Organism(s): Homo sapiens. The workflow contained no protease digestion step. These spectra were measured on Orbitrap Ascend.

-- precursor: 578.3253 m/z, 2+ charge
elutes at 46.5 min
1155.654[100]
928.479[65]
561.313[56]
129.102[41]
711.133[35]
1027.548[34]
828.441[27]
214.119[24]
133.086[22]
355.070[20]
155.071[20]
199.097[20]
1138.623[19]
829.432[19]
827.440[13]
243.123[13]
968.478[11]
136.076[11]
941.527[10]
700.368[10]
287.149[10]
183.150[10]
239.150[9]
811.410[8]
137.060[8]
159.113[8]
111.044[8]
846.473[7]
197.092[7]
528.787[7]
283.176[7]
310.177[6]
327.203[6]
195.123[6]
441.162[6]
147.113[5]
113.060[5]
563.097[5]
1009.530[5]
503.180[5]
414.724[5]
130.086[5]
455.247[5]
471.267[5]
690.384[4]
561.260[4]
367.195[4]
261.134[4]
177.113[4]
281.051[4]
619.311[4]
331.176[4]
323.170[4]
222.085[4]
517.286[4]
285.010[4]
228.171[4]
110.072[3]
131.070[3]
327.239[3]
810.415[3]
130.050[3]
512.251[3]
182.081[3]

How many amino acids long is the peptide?
10 residues long.

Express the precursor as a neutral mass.
Subtract 1.00728 from the m/z and multiply the result by 2: 1154.636 Da.

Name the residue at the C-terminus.
Lysine, i.e. K.

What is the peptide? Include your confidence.
KVVEGSFVYK
P(correct): 99%

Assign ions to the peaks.
147.113: y1 | 310.177: y2 | 700.368: y6 | 928.479: y8 | 1027.548: y9 | 228.171: b2 | 327.239: b3 | 846.473: b8 | 1009.530: b9 | 129.102: y1-H2O | 130.086: y1-NH3 | 136.076: Y immonium

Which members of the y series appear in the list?
y1, y2, y6, y8 and y9.

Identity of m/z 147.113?
Peak m/z 147.113 -> y1: the last residue (K), charge 1+.

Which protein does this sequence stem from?
Rab GDP dissociation inhibitor alpha (GDI1, P31150), residues 103 to 112.

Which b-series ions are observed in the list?
b2, b3, b8 and b9.